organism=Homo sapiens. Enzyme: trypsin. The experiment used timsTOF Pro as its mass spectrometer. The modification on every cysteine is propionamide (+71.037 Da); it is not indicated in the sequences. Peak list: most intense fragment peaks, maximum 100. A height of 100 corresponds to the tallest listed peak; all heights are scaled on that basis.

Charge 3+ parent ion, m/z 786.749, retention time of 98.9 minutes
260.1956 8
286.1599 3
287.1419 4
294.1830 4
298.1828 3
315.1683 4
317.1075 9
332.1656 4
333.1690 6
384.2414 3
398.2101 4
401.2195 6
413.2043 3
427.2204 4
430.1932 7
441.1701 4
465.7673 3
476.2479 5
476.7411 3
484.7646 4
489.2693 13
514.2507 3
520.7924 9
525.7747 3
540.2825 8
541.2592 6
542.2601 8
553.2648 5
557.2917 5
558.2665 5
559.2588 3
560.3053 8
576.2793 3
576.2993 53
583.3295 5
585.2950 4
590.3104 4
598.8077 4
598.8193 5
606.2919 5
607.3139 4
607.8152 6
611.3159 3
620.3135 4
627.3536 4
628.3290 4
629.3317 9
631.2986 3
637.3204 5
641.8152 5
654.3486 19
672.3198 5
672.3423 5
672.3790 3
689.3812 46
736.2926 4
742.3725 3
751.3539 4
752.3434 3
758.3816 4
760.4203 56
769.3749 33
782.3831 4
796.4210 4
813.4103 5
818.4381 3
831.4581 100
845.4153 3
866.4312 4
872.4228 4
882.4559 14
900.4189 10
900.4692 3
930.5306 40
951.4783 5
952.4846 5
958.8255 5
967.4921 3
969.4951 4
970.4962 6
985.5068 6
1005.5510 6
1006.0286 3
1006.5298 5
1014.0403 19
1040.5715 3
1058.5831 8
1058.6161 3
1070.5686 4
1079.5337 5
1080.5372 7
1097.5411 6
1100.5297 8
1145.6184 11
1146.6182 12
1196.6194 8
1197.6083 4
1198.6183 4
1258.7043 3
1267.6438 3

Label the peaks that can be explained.
y2 (260.20), y4 (489.27), y5 (576.30), y6 (689.38), y7 (760.42), y8 (831.46), y9 (930.53), y9(2+) (465.77), y10 (1058.58), y11 (1145.62), y12 (1258.70), y19(2+) (1014.04), b3 (332.17), b6 (629.33), b7 (758.38), b8 (872.42), b9 (985.51), b10 (1100.53), y10-H2O (1040.57), y10-H2O(2+) (520.79), y20-H2O(2+) (1070.57), b6-H2O (611.32), b9-H2O (967.49), SQV internal (315.17), SND internal (317.11), PSLE internal (427.22), ISND internal (430.19), PSLEN internal (541.26), PSLENL internal (654.35), y11 13C (1146.62)

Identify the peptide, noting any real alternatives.
SLMPSLENLDLSQVAAISNDLK, 99%

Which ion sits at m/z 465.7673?
The ion at m/z 465.7673 is y9(2+), corresponding to the last 9 residues (VAAISNDLK), charge 2+.

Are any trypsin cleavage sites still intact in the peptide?
No.